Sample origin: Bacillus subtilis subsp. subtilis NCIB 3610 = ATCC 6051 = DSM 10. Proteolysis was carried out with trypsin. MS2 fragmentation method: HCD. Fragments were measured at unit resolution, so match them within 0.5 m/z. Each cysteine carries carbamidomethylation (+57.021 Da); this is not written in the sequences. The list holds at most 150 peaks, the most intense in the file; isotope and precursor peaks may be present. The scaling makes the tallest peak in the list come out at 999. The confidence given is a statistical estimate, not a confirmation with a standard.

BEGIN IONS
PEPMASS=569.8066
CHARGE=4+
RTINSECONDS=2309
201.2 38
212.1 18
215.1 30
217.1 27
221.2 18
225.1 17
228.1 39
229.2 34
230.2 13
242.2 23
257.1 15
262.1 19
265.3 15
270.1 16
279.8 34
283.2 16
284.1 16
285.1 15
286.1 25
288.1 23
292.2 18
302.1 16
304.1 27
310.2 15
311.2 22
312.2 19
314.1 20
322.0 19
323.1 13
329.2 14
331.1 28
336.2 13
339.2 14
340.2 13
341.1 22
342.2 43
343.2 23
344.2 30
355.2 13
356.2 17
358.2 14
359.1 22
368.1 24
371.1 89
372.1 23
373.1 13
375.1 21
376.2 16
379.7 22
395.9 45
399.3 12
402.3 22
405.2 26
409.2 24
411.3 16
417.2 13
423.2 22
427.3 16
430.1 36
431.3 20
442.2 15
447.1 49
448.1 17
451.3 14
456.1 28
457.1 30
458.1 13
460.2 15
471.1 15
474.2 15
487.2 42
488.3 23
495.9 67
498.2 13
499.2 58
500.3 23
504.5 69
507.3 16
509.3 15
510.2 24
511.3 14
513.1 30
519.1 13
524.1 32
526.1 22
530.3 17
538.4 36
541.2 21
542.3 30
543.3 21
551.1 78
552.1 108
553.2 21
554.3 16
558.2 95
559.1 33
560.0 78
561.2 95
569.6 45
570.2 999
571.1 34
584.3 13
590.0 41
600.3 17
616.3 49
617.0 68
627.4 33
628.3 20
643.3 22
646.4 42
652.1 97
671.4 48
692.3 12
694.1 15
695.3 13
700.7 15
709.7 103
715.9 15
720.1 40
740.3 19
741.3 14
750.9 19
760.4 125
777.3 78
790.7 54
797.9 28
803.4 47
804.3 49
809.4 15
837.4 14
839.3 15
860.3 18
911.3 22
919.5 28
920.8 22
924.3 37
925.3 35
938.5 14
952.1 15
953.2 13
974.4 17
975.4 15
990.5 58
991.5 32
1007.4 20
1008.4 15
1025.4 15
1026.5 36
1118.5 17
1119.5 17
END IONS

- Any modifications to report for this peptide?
  None.

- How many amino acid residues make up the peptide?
  Length: 21 residues.

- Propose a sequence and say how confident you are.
  APGGFQLSTDALQAEYKKPVR
Certainty: near certain
Runners-up: none in contention

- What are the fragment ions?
    371.1 y3
  499.2 y4
  627.4 y5
  395.9 y6++
  919.5 y7
  990.5 y8
  495.9 y8++
  1118.5 y9
  616.3 y10++
  652.1 y11++
  709.7 y12++
  760.4 y13++
  803.4 y14++
  430.1 b5
  558.2 b6
  671.4 b7
  974.4 b10
  541.2 b6-NH3
  740.3 b8-H2O
  372.1 y3 iso1
  500.3 y4 iso1
  559.1 b6 iso1
  991.5 y8 iso1

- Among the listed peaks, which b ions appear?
  b5, b6, b7 and b10.

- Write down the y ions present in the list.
  y3, y4, y5, y6, y7, y8, y9, y10, y11, y12, y13 and y14.

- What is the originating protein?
  N-acetyl-S-alkylcysteine monooxygenase (cmoO, O34846), residues 109 to 129.

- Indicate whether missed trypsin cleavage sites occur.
  The missed-cleavage count is 1, with no cut after K17.